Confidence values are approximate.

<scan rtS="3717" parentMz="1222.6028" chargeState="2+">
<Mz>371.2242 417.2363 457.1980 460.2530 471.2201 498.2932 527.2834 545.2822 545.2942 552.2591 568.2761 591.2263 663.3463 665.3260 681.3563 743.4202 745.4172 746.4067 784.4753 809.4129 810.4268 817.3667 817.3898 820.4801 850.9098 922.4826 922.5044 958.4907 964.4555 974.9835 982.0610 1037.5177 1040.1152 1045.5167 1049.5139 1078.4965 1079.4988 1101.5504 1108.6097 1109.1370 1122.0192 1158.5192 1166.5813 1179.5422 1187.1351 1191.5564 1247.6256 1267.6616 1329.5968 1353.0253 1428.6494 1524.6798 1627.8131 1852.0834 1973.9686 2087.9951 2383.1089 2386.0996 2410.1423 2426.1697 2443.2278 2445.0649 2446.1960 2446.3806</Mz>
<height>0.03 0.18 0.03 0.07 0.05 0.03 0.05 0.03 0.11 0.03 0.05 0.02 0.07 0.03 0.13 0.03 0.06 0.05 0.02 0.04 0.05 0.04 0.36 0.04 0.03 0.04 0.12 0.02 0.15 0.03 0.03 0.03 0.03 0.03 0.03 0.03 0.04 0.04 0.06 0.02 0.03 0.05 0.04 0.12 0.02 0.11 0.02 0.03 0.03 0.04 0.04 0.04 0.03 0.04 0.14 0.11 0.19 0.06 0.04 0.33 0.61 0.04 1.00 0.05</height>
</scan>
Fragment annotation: 460.25 -> y4, 817.39 -> y7 +PEM, 964.46 -> y8 +F, 1078.50 -> y9 +N, 1179.54 -> y10 +T, 1973.97 -> y17, 2088.00 -> y18 +N, 471.22 -> b5, 568.28 -> b6 +P, 681.36 -> b7 +I, 809.41 -> b8 +Q, 922.50 -> b9 +I, 1037.52 -> b10 +D, 1166.58 -> b11 +E, 1627.81 -> b15, 663.35 -> b7-H2O, 1247.63 -> b12-H2O, 1079.50 -> y9 13C
First choice: DAGLNPIQIDEVTNFPEMLDGR, 99%
PTMs: none; Elemental formula: C105H166N28O37S; Share of listed intensity explained: 29%; Cleavages seen: 13 of 21; Protein: Bifunctional purine biosynthesis protein PurH (purH, A0A3M7LAK7); Species: Chryseobacterium nematophagum; Neutral mass: 2443.191 Da

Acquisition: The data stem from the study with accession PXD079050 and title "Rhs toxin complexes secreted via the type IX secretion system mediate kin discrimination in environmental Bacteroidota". Sample: Chryseobacterium nematophagum. Experimental condition: material: culture supernatant (secreted proteins); time: overnight culture; extract: TCA precipitation. The protease here was trypsin. For these measurements the instrument was timsTOF HT.